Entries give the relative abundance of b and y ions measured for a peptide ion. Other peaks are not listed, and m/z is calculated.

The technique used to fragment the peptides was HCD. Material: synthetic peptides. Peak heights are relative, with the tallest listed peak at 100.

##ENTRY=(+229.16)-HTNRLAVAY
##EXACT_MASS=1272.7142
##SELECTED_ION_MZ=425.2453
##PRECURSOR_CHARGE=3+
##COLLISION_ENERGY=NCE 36
"MZ","norm. int.","annotation"
"182.081","55","y1"
"184.118","2","b1^2"
"253.118","9","y2"
"291.664","2","b3^2"
"367.229","6","b1"
"369.714","44","b4^2"
"426.256","30","b5^2"
"461.775","100","b6^2"
"468.277","3","b2"
"511.309","36","b7^2"
"546.827","7","b8^2"
"582.320","3","b3"
"738.421","3","b4"
"806.452","2","y7"
"851.505","2","b5"
"922.542","12","b6"
"1021.610","3","b7"

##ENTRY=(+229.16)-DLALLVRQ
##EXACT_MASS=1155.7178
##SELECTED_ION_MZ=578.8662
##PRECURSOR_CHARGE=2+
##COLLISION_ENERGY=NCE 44
"MZ","norm. int.","annotation"
"147.076","14","y1"
"303.178","7","y2"
"345.197","47","b1"
"402.246","4","y3"
"458.281","27","b2"
"505.832","11","b7^2"
"515.330","50","y4"
"529.318","86","b3"
"628.414","5","y5"
"642.402","100","b4"
"699.451","7","y6"
"755.486","36","b5"
"812.535","26","y7"
"854.555","7","b6"

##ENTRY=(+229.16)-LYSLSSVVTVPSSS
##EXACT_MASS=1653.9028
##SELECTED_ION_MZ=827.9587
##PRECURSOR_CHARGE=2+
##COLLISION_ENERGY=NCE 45
"MZ","norm. int.","annotation"
"106.050","3","y1"
"193.082","10","y2"
"280.114","8","y3"
"343.254","73","b1"
"377.167","29","y4"
"506.318","47","b2"
"593.350","100","b3"
"706.434","43","b4"
"793.466","56","b5"
"880.498","61","b6"
"979.566","18","b7"
"1078.635","8","b8"